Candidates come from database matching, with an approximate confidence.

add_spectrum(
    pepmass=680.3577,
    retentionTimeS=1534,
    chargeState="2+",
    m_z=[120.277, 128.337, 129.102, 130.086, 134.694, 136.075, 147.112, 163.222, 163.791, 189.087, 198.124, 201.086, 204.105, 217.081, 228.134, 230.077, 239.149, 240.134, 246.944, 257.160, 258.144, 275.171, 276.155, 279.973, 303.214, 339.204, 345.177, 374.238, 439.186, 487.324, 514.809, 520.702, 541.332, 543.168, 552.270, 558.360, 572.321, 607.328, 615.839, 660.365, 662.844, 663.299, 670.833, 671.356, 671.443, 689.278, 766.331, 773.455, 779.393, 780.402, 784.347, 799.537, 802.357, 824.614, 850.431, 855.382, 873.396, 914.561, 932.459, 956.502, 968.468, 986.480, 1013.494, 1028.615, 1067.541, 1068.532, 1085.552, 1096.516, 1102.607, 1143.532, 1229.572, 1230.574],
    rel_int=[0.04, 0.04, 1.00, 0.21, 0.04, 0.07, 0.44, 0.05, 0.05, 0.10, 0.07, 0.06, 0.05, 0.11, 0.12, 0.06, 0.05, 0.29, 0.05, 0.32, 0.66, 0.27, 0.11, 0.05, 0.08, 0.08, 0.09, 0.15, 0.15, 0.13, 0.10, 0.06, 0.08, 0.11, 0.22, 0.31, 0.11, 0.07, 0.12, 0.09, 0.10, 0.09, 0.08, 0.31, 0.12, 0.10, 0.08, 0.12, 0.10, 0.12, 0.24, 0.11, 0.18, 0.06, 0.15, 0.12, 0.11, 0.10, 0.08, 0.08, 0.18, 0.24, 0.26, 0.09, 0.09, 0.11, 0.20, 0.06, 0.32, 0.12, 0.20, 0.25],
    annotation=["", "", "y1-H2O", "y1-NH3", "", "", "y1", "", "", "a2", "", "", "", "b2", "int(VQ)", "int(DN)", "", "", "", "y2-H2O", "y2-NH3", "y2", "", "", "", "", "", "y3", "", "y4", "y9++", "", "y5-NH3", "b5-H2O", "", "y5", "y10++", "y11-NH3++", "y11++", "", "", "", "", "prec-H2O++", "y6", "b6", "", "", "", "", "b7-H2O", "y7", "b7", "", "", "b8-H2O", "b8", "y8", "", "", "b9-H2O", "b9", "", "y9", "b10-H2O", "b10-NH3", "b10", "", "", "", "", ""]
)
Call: ESDNDKIALVQK
How sure: 0.99
PTMs: none | Molecular formula: C57H98N16O22 | Precursor mass error: -2.4 ppm | Intensity explained: 62% | Backbone bonds with an ion: 11 of 11 | Organism: Flavobacterium johnsoniae | Order not shown by the fragments: none
Probable second peptide in the scan: EKSELLEIDRK [z=2] - y2 303.214 | b3 345.177 | y5 660.365 | y6 773.455 | y9 1102.607

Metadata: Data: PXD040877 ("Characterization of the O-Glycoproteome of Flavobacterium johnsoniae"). The analysed material came from Flavobacterium johnsoniae UW101. Conditions of this sample: strain: UW101; extract: SDS-PAGE gel bands, trypsin digest. The enzyme used for digestion was trypsin. Run on Orbitrap Fusion Lumos.